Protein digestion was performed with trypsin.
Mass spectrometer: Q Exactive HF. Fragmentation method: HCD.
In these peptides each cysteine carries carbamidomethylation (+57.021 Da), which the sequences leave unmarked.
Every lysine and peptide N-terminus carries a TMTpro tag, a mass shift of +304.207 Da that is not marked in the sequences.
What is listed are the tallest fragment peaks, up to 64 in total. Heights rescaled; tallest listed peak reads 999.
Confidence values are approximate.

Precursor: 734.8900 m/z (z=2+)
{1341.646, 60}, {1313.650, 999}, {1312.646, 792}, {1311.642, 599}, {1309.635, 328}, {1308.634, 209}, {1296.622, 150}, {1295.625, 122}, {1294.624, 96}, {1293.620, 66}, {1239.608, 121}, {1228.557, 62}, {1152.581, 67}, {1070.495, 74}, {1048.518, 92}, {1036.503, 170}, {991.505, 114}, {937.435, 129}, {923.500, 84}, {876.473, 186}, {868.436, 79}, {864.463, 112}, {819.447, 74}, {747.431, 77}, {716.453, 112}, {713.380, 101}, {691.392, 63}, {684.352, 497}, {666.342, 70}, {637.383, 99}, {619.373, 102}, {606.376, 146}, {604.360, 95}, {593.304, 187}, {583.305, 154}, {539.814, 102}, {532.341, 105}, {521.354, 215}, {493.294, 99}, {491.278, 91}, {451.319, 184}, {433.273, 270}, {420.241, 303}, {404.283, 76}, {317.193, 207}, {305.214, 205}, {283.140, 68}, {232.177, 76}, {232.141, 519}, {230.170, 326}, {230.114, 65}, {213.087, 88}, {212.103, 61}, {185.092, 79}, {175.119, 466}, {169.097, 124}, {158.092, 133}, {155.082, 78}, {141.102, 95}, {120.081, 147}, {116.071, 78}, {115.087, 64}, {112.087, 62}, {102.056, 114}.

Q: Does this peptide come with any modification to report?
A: No, nothing to report.

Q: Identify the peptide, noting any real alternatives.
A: QVSQEFEAAR
Confidence: 0.99

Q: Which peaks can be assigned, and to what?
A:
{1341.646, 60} ?, {1313.650, 999} ?, {1312.646, 792} ?, {1311.642, 599} ?, {1309.635, 328} ?, {1308.634, 209} ?, {1296.622, 150} ?, {1295.625, 122} ?, {1294.624, 96} ?, {1293.620, 66} ?, {1239.608, 121} ?, {1228.557, 62} ?, {1152.581, 67} b7, {1070.495, 74} ?, {1048.518, 92} ?, {1036.503, 170} y9, {991.505, 114} ?, {937.435, 129} y8, {923.500, 84} ?, {876.473, 186} b5, {868.436, 79} ?, {864.463, 112} ?, {819.447, 74} ?, {747.431, 77} b4, {716.453, 112} ?, {713.380, 101} ?, {691.392, 63} ?, {684.352, 497} ?, {666.342, 70} ?, {637.383, 99} ?, {619.373, 102} b3, {606.376, 146} ?, {604.360, 95} ?, {593.304, 187} y5, {583.305, 154} ?, {539.814, 102} ?, {532.341, 105} b2, {521.354, 215} ?, {493.294, 99} ?, {491.278, 91} ?, {451.319, 184} ?, {433.273, 270} b1, {420.241, 303} ?, {404.283, 76} ?, {317.193, 207} y3, {305.214, 205} cleaved tag, {283.140, 68} ?, {232.177, 76} ?, {232.141, 519} ?, {230.170, 326} ?, {230.114, 65} ?, {213.087, 88} ?, {212.103, 61} ?, {185.092, 79} ?, {175.119, 466} y1, {169.097, 124} ?, {158.092, 133} y1-NH3, {155.082, 78} ?, {141.102, 95} ?, {120.081, 147} imm F, {116.071, 78} ?, {115.087, 64} ?, {112.087, 62} imm R-NH3, {102.056, 114} imm E.

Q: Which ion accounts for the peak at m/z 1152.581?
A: m/z: 1152.581 | Ion: b7 | Description: the first 7 residues (QVSQEFE), charge 1+

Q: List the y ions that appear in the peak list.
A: y1, y3, y5, y8 and y9.